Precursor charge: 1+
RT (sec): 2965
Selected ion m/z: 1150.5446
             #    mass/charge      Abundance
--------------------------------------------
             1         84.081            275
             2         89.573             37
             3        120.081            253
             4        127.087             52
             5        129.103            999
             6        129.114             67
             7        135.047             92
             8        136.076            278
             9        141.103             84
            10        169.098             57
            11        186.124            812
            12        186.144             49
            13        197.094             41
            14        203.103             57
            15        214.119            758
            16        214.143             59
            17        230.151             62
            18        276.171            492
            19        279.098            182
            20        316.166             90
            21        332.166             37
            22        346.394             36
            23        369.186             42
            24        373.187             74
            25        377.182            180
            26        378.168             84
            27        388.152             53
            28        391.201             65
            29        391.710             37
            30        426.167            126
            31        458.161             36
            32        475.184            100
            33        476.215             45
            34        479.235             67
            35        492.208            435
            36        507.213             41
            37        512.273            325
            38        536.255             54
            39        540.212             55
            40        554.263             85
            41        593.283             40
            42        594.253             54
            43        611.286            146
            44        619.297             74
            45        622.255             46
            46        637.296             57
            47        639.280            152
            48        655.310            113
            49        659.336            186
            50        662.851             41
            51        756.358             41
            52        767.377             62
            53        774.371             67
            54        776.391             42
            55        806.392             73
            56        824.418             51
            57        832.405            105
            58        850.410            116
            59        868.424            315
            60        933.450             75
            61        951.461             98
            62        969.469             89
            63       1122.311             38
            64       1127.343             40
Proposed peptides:
- NVYDFKTTY (99%)
PTMs: none
Error: +2.7 ppm
Organism: Homo sapiens
Precursor neutral mass: 1149.537 Da
Residues the ladder does not order: N1-V2
Peak identities:
512.273: y4
659.336: y5 +F
774.371: y6 +D
214.119: b2 +NV
377.182: b3 +Y
492.208: b4 +D
639.280: b5 +F
767.377: b6 +K
868.424: b7 +T
969.469: b8 +T
756.358: y6-H2O
475.184: b4-NH3
622.255: b5-NH3
850.410: b7-H2O
951.461: b8-H2O
186.124: a2
611.286: a5
203.103: TT internal
230.151: KT internal
276.171: FK internal
279.098: YD internal
378.168: VYD internal
391.201: DFK internal
426.167: YDF internal
554.263: YDFK internal
84.081: imm(K-NH3)
120.081: imm(F)
136.076: imm(Y)

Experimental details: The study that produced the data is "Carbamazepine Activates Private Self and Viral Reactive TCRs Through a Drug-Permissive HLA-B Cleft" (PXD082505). Sample from Homo sapiens. Cells lysed; HLA class I peptides immunoprecipitated with W6/32 on protein A resin, acid-eluted, C18 StageTip step-fractionated and pooled; nanoLC C18 on Orbitrap Fusion, DDA with HCD (MS1 60k, MS2 15k). Sample details: strain: 721.221 B-lymphoblastoid cell line (monoallelic HLA); material: cells; genotype: HLA-B*15:02; treatment: no drug; extract: HLA class I-bound peptides (W6/32 immunoprecipitation, acid elution). These are peptides measured without any protease digest. Mass spectrometer Orbitrap Fusion, fragmentation HCD.